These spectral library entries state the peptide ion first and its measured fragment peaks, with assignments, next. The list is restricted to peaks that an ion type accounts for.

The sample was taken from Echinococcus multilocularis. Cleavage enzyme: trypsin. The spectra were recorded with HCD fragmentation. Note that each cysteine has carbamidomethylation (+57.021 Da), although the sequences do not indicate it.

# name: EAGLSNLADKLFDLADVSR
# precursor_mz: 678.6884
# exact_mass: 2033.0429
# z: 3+
m/z          rel_int      assignment
173.092      44.5         a2
175.119      31.5         y1
183.076      51.2         b2-H2O
200.139      15.2         internal NL-CO
201.087      19.7         b2
201.124      20.3         internal LS
202.082      36.1         internal SN
228.135      16.5         internal NL
233.164      28.1         internal LF-CO
244.130      16.6         internal DK
245.126      20.4         y2-NH3
258.108      23.0         b3
261.160      16.6         internal LF
262.151      15.4         y2
315.166      45.2         internal LSN
353.181      20.6         b4-H2O
361.220      65.1         y3
476.246      44.1         y4
547.282      59.4         y5
660.366      66.6         y6
667.341      23.3         b7-H2O
775.393      76.2         y7
832.435      33.3         y15^2
922.461      100.0        y8
1035.546     55.1         y9
1278.667     18.8         y11
1349.695     17.7         y12
Probability: 0.99

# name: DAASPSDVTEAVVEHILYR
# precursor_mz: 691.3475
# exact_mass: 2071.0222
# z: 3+
m/z          rel_int      assignment
159.077      85.4         a2
175.119      29.5         y1
183.113      28.8         internal VT-H2O
185.092      13.6         internal SP
187.071      100.0        b2
201.123      28.1         internal VT
211.108      13.4         internal VE-H2O
229.119      18.2         internal VE
251.150      14.7         internal HI
258.109      47.4         b3
300.118      43.9         internal PSD
345.141      13.9         b4
399.187      14.2         internal PSDV
451.267      13.9         y3
701.416      25.1         y5
830.457      30.0         y6
864.453      19.0         y15^2
929.524      47.1         y7
1028.583     28.9         y8
1099.620     34.4         y9
1228.668     20.9         y10
1329.711     28.0         y11
Probability: 0.99